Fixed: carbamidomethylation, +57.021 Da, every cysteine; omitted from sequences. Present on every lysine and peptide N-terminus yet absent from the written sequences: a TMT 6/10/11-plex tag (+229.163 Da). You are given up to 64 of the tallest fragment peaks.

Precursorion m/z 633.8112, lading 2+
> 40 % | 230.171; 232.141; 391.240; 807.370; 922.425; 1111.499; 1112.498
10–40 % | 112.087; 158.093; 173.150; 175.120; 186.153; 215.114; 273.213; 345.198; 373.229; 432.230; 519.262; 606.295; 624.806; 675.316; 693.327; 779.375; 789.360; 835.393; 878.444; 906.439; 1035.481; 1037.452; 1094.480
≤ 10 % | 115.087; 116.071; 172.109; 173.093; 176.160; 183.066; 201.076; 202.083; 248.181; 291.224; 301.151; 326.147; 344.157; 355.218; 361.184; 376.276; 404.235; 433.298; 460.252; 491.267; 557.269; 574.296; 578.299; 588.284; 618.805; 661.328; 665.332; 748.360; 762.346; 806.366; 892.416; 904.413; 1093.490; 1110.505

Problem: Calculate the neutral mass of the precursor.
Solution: 1265.608 Da, which is the difference m/z − 1.00728 multiplied by 2.

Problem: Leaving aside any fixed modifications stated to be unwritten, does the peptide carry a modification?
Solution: Yes, modified as follows: deamidation on N1.

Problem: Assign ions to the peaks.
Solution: y(1) +R at 175.12, y(2) +G at 232.14, y(3) +E at 361.18, y(4) +V at 460.25, y(5) +N at 574.30, y(6) +S at 661.33, y(7) +S at 748.36, y(8) +S at 835.39, y(9) +S at 922.43, b(1) +N[+0.9840] at 345.20, b(2) +S at 432.23, b(3) +S at 519.26, b(4) +S at 606.30, b(5) +S at 693.33, b(6) +N at 807.37, b(7) +V at 906.44, b(8) +E at 1035.48, y(1)-NH3 at 158.09, y(2)-NH3 at 215.11, y(3)-NH3 at 344.16, y(5)-NH3 at 557.27, y(9)-H2O at 904.41, b(4)-H2O at 588.28, b(5)-H2O at 675.32, b(6)-H2O at 789.36, a(2) at 404.24, a(3) at 491.27, a(4) at 578.30, a(5) at 665.33, a(6) at 779.38, a(7) at 878.44, precursor-H2O++ at 624.81, SN internal at 202.08, SNV internal at 301.15, imm R-NH3 at 112.09, whole tag at 230.17

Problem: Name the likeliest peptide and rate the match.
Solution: N[+0.9840]SSSSNVEGR, 0.99

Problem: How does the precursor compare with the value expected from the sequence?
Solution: That is an error of +2.2 ppm, since the calculated m/z is 633.8098.

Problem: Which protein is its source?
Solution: Neuroendocrine convertase 1 (Pcsk1, P63239), residues 645 to 654.

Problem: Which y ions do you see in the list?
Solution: y1, y2, y3, y4, y5, y6, y7, y8 and y9.

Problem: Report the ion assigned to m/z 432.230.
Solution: For m/z 432.230, the assignment is b(2): the first 2 residues (NS), charge 1+.